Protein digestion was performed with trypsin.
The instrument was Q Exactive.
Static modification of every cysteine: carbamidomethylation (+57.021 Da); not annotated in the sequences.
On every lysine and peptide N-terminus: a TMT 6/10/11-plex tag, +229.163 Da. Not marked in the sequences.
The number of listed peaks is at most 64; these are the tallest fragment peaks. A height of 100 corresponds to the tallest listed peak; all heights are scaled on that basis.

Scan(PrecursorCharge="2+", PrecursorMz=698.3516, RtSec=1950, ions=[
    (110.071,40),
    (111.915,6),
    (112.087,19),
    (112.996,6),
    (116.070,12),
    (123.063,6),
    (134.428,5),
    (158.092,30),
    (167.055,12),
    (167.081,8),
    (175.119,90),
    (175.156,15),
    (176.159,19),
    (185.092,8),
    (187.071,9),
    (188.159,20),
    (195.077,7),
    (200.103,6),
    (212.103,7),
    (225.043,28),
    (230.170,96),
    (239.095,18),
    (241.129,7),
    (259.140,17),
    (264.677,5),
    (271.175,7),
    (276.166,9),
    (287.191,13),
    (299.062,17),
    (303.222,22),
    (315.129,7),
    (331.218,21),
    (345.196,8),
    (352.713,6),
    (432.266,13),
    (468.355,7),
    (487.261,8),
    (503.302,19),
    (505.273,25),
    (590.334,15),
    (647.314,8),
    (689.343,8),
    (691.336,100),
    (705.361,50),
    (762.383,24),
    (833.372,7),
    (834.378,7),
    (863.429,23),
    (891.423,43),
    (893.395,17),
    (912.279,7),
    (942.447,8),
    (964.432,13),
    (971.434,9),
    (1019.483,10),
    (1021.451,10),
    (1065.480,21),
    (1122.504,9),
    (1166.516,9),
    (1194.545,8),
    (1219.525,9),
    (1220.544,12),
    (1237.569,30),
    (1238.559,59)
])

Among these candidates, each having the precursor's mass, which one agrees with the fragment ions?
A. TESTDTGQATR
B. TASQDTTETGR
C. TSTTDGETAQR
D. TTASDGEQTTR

Answer: D
Matched b and y ions per candidate: 4 for A, 3 for B, 3 for C and 15 for D.

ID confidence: almost certain, 99%
Fragment matches: 175.12: y1, 276.17: y2, 505.27: y4, 691.34: y6, 893.40: y8, 964.43: y9, 1065.48: y10, 331.22: b1, 432.27: b2, 503.30: b3, 590.33: b4, 705.36: b5, 762.38: b6, 891.42: b7, 1019.48: b8, 158.09: y1-NH3, 259.14: y2-NH3, 487.26: y4-H2O, 303.22: a1, 863.43: a7, 689.34: precursor-H2O^2, 187.07: int GE, 315.13: int GEQ, 112.09: imm(R-NH3), 230.17: intact tag